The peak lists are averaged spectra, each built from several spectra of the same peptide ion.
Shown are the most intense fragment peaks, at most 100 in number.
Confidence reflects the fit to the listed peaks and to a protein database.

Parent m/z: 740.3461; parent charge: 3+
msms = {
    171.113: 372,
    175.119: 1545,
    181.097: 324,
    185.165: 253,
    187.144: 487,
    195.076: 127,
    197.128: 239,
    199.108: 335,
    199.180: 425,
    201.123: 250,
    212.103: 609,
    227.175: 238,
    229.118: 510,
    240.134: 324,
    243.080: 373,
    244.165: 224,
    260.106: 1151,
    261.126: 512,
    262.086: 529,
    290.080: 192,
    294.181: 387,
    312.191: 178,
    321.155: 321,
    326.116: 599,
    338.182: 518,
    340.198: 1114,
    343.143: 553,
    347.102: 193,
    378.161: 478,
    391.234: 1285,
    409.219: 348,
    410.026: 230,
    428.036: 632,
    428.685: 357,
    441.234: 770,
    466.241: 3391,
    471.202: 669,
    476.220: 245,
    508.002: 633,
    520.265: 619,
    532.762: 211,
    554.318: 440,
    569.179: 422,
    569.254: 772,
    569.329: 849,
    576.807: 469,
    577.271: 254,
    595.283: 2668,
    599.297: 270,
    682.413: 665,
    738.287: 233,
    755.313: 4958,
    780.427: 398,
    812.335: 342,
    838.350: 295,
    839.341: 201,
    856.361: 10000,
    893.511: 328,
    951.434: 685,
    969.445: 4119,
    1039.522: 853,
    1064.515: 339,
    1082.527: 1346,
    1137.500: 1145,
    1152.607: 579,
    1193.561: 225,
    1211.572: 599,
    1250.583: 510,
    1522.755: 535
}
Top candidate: MQT[+79.9663]QKPTLELLTC[+57.0215]EGAYR, very high, 98%
Modifications: phosphorylation on T3 and carbamidomethylation on C13
Chemical formula: C91H152N25O33PS2
Calculated mass: 2218.0163 Da
Share of listed intensity explained: 81%
Ion assignments: 856.361 = y7; 755.313 = y6; 969.445 = y8; 466.241 = y4; 595.283 = y5; 175.119 = y1; 1082.527 = y9; 260.106 = b2; 1137.500 = b9; 1039.522 = b9-H3PO4; 569.254 = b9 2+; 441.234 = internal-PTLE; 951.434 = y8-H2O; 471.202 = b4-H3PO4; 520.265 = b9-H3PO4 2+; 1211.572 = y10; 1152.607 = b10-H3PO4; 343.143 = b3-H3PO4; 1522.755 = y13; 262.086 = internal-TC[+57.0215]; 338.182 = y2; 1250.583 = b10; 378.161 = y6 2+; 576.807 = b10-H3PO4 2+; 554.318 = internal-PTLEL; 199.180 = internal-LL-CO; 569.179 = b4; 294.181 = internal-PTL-H2O; 243.080 = b2-NH3; 171.113 = internal-PT-CO; 428.685 = y7 2+; 409.219 = y3; 1064.515 = y9-H2O; 199.108 = internal-PT; 181.097 = internal-PT-H2O; 321.155 = y2-NH3; 838.350 = y7-H2O; 599.297 = b5-H3PO4; 577.271 = y5-H2O; 476.220 = y8-H2O 2+; 227.175 = internal-LL; 738.287 = y6-NH3; 1193.561 = y10-H2O; 532.762 = y9-H2O 2+; 839.341 = y7-NH3; 347.102 = internal-C[+57.0215]EG; 290.080 = internal-C[+57.0215]E; 312.191 = internal-PTL

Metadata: Sample species: Escherichia coli. Ion dissociation was performed by HCD.